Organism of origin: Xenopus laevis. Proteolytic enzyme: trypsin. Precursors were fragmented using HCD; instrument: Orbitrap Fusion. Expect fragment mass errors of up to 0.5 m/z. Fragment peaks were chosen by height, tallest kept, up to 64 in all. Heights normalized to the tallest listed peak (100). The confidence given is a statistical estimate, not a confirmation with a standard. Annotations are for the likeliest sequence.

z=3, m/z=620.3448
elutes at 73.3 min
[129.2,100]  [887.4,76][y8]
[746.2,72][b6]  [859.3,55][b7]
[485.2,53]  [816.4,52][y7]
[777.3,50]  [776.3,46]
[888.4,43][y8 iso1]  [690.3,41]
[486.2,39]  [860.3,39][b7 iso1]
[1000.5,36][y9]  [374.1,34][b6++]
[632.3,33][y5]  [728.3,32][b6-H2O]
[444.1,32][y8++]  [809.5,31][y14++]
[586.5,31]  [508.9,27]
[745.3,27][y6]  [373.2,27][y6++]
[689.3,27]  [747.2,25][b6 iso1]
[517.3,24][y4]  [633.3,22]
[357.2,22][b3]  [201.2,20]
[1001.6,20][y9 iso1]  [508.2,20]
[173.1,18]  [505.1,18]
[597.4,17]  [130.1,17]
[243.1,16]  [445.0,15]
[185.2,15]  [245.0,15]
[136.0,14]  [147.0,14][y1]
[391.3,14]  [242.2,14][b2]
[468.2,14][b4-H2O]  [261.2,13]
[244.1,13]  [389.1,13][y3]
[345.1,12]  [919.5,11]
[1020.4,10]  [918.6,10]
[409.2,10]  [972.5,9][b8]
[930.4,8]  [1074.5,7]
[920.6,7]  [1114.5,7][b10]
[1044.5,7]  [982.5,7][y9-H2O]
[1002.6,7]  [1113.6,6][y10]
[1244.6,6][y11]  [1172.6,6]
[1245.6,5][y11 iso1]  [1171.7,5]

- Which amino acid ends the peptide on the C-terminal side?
  K, that is, lysine.

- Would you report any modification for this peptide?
  None.

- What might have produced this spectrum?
  LKDEEMIIAALDKLEK, very high

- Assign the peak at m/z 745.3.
  The peak at m/z 745.3 comes from y6, that is, the last 6 residues (LDKLEK), charge 1+.

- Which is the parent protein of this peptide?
  Obg-like ATPase 1 (ola1, Q7ZWM6), residues 154 to 169.

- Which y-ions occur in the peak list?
  y1, y3, y4, y5, y6, y7, y8, y9, y10, y11 and y14.

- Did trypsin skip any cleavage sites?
  n = 2; after K2 and K13.